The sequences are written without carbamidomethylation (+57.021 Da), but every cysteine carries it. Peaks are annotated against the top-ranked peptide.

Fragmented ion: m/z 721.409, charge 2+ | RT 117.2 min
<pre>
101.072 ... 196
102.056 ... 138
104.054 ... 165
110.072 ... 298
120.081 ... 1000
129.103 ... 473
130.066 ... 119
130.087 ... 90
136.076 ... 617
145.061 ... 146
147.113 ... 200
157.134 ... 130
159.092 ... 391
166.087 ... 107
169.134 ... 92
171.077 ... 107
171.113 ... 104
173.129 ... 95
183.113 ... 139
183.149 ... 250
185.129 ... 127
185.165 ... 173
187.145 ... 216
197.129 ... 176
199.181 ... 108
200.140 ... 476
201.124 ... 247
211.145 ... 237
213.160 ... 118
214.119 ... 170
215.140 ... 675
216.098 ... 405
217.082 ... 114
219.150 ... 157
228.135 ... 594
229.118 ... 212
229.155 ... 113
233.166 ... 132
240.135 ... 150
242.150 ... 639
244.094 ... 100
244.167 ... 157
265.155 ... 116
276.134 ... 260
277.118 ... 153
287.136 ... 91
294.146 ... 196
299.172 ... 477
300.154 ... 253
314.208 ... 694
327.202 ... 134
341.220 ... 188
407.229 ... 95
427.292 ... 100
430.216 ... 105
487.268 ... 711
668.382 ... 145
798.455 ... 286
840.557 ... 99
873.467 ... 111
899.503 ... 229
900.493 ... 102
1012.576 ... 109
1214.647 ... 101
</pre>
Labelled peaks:
y(1) +K 147.113
y(4) +PGW 487.268
y(7) +PTI 798.455
y(8) +T 899.503
b(2) +NL 228.135
b(3) +A 299.172
b(4) +M 430.216
y(1)-H2O 129.103
y(1)-NH3 130.087
a(2) 200.140
M immonium 104.054
W immonium 159.092
Top hit: NLAMLTPTIPGWK - 90%
Mods: none | Monoisotopic mass: 1440.7799 Da | Explained intensity: 28% | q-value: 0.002 | Precursor neutral mass: 1440.803 Da

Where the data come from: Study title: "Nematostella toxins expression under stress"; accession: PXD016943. Material from Nematostella vectensis was analysed. The enzyme used for digestion was trypsin. Recorded with HCD fragmentation (instrument: Q Exactive).